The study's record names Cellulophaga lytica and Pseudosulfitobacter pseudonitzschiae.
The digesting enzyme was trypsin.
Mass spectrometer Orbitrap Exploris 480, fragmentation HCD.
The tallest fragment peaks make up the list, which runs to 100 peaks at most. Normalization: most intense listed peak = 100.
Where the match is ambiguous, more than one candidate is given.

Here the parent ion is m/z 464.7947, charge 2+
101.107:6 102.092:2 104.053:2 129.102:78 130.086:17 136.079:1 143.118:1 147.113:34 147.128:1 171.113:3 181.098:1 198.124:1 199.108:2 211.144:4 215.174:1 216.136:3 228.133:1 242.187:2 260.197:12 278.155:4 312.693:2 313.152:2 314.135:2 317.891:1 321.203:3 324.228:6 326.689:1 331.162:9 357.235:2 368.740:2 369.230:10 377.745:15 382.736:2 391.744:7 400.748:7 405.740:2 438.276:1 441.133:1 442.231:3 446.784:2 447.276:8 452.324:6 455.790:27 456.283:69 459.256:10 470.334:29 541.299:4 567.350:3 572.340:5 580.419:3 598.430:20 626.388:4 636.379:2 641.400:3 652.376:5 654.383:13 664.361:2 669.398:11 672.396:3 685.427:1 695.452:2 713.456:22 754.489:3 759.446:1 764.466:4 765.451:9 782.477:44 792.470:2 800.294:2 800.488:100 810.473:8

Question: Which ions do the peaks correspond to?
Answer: y1 (147.113), y2 (260.197), y4 (470.334), y5 (598.430), y6 (713.456), y6^2+ (357.235), y7 (800.488), y7^2+ (400.748), b2 (216.136), b3 (331.162), b4 (459.256), b6 (669.398), b7 (782.477), b7^2+ (391.744), y1-H2O (129.102), y1-NH3 (130.086), y2-H2O (242.187), y4-H2O (452.324), y6-H2O (695.452), b2-H2O (198.124), b2-NH3 (199.108), b3-H2O (313.152), b3-NH3 (314.135), b4-NH3 (442.231), b6-NH3^2+ (326.689), b7-H2O (764.466), b7-NH3 (765.451), b7-H2O^2+ (382.736), a1 (101.107), a6 (641.400), precursor-H2O^2+ (455.790), precursor-NH3^2+ (456.283), int PL (211.144), int PLL (324.228)

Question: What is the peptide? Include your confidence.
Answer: KSDKPLLK, 99%

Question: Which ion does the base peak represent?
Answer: m/z 800.488 is due to y7, that is, the last 7 residues (SDKPLLK), charge 1+.

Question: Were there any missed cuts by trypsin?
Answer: The peptide has 1, after K1.

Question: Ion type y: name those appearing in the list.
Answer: y1, y2, y4, y5, y6 and y7.

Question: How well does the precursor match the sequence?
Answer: Calculated m/z 464.7949 implies an error of -0.5 ppm.